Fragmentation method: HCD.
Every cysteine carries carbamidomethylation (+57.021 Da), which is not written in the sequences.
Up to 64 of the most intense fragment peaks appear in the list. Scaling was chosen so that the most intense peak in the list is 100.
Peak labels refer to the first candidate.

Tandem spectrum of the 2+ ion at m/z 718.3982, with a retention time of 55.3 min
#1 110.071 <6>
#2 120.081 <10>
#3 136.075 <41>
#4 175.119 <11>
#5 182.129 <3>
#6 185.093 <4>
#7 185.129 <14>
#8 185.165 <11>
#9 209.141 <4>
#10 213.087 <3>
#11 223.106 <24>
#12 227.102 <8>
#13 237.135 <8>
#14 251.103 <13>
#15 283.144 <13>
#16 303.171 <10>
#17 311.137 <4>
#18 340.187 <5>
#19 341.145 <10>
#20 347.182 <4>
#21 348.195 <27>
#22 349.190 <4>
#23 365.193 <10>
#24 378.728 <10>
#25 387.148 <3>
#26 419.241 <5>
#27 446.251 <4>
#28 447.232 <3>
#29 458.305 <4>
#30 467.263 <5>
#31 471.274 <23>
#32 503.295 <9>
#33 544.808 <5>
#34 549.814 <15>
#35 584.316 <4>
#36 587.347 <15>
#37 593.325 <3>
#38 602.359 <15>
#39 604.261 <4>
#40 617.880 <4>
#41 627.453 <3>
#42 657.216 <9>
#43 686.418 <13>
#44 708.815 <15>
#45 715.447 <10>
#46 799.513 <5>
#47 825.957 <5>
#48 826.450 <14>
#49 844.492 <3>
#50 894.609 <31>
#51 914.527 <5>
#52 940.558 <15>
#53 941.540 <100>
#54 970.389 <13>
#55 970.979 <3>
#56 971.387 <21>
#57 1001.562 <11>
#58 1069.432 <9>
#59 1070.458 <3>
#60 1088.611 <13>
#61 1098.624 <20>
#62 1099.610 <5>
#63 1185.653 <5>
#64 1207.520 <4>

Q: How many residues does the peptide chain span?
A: 13 residues long.

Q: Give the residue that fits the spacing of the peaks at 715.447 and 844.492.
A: The interval measures 129.045 and matches glutamine (Q) with deamidation, residue mass 129.043.

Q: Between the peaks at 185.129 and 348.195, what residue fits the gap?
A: A residue mass of 163.063, that of tyrosine (Y), matches the observed gap of 163.066.

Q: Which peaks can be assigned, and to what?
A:
175.119	y1
503.295	y5
602.359	y6
715.447	y7
844.492	y8
941.540	y9
471.274	y9^2
1088.611	y10
544.808	y10^2
185.129	b2
348.195	b3
340.187	internal PQ(deam)I
120.081	immonium F
136.075	immonium Y

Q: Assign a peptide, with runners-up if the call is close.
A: IAYFPQ(deam)IVSVAAR - 0.99

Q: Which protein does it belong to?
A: Isochorismatase domain-containing protein 2 (ISOC2, Q96AB3), residues 31 to 43.

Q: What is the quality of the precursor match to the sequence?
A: Theoretical m/z 718.4008; mass error -3.7 ppm.